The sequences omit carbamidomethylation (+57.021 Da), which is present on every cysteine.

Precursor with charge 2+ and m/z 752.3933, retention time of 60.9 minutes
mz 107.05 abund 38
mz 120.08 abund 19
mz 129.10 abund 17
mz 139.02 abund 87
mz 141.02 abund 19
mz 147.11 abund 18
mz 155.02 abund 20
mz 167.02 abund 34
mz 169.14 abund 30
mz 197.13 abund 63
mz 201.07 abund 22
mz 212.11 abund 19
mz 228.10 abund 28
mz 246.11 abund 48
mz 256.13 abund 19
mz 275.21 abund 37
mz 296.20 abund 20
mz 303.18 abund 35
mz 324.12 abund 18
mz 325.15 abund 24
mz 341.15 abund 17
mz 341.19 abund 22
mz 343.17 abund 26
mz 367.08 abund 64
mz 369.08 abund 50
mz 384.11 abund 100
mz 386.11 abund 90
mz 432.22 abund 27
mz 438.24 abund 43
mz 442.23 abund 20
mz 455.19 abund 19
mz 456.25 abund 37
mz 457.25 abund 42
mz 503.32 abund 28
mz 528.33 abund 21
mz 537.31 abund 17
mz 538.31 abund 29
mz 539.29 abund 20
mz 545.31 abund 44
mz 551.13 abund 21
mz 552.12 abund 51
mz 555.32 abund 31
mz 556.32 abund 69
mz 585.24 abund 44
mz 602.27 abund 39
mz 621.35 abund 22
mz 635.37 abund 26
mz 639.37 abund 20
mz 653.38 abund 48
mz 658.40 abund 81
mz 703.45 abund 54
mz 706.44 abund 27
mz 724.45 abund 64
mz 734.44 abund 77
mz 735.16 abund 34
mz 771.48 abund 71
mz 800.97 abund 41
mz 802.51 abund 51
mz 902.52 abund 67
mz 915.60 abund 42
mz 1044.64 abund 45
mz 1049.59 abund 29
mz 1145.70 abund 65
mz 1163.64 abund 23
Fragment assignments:
y2: 303.18
y3: 432.22
y4: 545.31
y5: 658.40
y6: 771.48
y7: 902.52
y8: 1049.59
y9: 1163.64
b2: 212.11
b3: 341.15
b4: 455.19
b5: 602.27
b3-17: 324.12
b5-17: 585.24
immonium F: 120.08
Interpretation: [+26.0157]-QGENFMILLEQR
Reliability: 0.90
Modified residues: an acetaldehyde adduct on the N-terminus
Calculated mass: 1502.7551 Da
Precursor error: +11.2 ppm
Intensity explained: 22%
Species: Brochothrix thermosphacta
Neutral mass: 1502.772 Da
Residues the ladder does not order: Q1-G2, Q11-R12

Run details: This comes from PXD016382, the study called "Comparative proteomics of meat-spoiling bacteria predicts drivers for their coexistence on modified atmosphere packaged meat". Sample details: material: bacterial cells; medium: meat simulation medium; time: exponential growth phase. Enzyme used for proteolysis: trypsin. Fragmentation: HCD; instrument: Q Exactive HF-X.